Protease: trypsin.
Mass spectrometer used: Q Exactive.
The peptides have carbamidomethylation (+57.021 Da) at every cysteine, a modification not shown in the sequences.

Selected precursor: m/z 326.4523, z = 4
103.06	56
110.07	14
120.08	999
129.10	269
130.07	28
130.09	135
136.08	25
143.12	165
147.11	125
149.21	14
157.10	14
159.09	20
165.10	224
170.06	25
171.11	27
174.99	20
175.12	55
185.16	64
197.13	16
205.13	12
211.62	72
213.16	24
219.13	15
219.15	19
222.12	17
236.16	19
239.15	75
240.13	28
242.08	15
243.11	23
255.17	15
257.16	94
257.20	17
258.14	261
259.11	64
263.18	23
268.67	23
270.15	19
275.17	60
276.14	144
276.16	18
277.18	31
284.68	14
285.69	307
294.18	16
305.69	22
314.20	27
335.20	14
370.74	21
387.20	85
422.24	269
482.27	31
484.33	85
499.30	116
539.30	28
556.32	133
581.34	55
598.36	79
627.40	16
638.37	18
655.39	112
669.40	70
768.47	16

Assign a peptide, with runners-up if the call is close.
- KKGNAVLGIFQK 99%

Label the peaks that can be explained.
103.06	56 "n/a"
110.07	14 "n/a"
120.08	999 "imm F"
129.10	269 "b2++"
130.07	28 "n/a"
130.09	135 "y1-NH3"
136.08	25 "n/a"
143.12	165 "AV-CO internal"
147.11	125 "y1"
149.21	14 "n/a"
157.10	14 "n/a"
159.09	20 "n/a"
165.10	224 "n/a"
170.06	25 "n/a"
171.11	27 "AV internal"
174.99	20 "n/a"
175.12	55 "n/a"
185.16	64 "VL-CO internal"
197.13	16 "n/a"
205.13	12 "n/a"
211.62	72 "y3++"
213.16	24 "VL internal"
219.13	15 "n/a"
219.15	19 "n/a"
222.12	17 "n/a"
236.16	19 "n/a"
239.15	75 "n/a"
240.13	28 "n/a"
242.08	15 "n/a"
243.11	23 "GNA internal"
255.17	15 "n/a"
257.16	94 "y2-H2O"
257.20	17 "b2"
258.14	261 "y2-NH3"
259.11	64 "n/a"
263.18	23 "n/a"
268.67	23 "n/a"
270.15	19 "n/a"
275.17	60 "y2"
276.14	144 "FQ internal"
276.16	18 "n/a"
277.18	31 "n/a"
284.68	14 "n/a"
285.69	307 "n/a"
294.18	16 "n/a"
305.69	22 "n/a"
314.20	27 "n/a"
335.20	14 "n/a"
370.74	21 "n/a"
387.20	85 "n/a"
422.24	269 "y3"
482.27	31 "b5-NH3"
484.33	85 "n/a"
499.30	116 "b5"
539.30	28 "n/a"
556.32	133 "n/a"
581.34	55 "b6-NH3"
598.36	79 "b6"
627.40	16 "n/a"
638.37	18 "n/a"
655.39	112 "n/a"
669.40	70 "n/a"
768.47	16 "b8"

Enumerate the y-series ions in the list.
y1, y2 and y3.

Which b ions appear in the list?
b2, b5, b6 and b8.

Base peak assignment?
Assignment for m/z 120.08: imm F, i.e. the immonium ion of phenylalanine.

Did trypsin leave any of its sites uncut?
Yes, 2: after K1 and K2.